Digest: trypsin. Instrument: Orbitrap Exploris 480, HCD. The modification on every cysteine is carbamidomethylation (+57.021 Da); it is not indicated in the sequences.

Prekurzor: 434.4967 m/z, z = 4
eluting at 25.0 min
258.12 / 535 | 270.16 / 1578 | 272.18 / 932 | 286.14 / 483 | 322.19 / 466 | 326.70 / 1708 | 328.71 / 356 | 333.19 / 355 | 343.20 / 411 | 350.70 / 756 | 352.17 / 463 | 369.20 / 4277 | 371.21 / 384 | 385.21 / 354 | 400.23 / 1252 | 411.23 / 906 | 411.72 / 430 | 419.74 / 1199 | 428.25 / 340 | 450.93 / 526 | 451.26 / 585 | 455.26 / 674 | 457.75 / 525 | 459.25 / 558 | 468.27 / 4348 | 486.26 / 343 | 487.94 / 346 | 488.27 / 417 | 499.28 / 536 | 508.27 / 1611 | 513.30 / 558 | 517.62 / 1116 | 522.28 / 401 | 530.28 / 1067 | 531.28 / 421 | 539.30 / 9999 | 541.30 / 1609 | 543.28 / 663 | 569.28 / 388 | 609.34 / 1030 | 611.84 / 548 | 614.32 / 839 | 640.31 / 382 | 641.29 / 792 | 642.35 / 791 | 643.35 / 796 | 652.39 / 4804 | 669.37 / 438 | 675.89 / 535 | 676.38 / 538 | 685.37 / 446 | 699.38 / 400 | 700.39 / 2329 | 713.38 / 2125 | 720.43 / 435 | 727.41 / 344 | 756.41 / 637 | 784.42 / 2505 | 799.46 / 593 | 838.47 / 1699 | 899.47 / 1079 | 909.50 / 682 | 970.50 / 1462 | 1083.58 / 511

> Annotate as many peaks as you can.
539.30 y5 | 652.39 y6 | 468.27 y4 | 369.20 y3 | 326.70 y6++ | 838.47 y7 | 541.30 y15+++ | 270.16 y5++ | 419.74 y7++ | 517.62 y14+++ | 411.23 y7-NH3++ | 909.50 y8 | 455.26 y8++ | 451.26 y12+++ isotope | 513.30 b5 | 611.84 y11++ | 676.38 y12++ isotope | 258.12 internal AW | 675.89 y12++ | 450.93 y12+++ | 1083.58 b10 | 352.17 y3-NH3 | 343.20 internal KVD | 522.28 y5-NH3 | 371.21 internal AWL | 385.21 b4 | 428.25 internal AEKV

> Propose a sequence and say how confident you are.
LAAEKVDVAWLAVHGR
ID confidence: confident, 99%
Probable co-eluting peptide: DGITDVGLAHFR [z=3] - 286.14 b3 | 322.19 y2 | 459.25 y3 | 530.28 y4 | 700.39 y6 | 799.46 y7